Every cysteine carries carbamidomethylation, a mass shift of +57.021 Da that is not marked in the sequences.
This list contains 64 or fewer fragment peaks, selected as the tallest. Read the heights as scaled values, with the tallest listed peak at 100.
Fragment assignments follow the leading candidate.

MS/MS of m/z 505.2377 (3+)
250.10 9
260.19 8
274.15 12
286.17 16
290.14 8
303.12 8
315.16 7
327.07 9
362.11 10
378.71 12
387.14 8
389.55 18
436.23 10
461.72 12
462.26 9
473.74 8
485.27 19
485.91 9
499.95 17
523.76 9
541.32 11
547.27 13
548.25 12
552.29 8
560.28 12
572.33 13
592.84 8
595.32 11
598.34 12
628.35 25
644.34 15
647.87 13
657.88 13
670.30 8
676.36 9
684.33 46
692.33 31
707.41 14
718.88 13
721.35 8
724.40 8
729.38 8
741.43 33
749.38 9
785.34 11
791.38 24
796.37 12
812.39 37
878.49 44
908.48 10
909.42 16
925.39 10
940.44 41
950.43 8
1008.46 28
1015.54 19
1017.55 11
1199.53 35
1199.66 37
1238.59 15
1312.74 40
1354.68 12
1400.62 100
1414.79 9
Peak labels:
- y2 +DR, 290.14
- y4 +AW, 547.27
- y5 +H, 684.33
- y6 +Q, 812.39
- y7 +Q, 940.44
- y9 +CV, 1199.53
- y11 +SN, 1400.62
- b3 +ISN, 315.16
- b11^2+, 670.30
- y7-H2O^2+, 461.72
- b8-NH3, 950.43
- internal SNC, 362.11
ID: ISNCVQQHAWDR
Match confidence: near certain, 99%
Mods: only the fixed ones
Mass error: +1.4 ppm
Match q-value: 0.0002
Source protein: Dedicator of cytokinesis protein 5 (DOCK5, Q9H7D0)

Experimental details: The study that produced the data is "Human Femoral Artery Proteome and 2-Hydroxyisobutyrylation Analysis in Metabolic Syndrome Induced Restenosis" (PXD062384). The sample under study is from Homo sapiens. The sample was digested using trypsin. Spectrometer: timsTOF Pro. Fragments with a clear isotope pattern were recalculated as singly charged ions.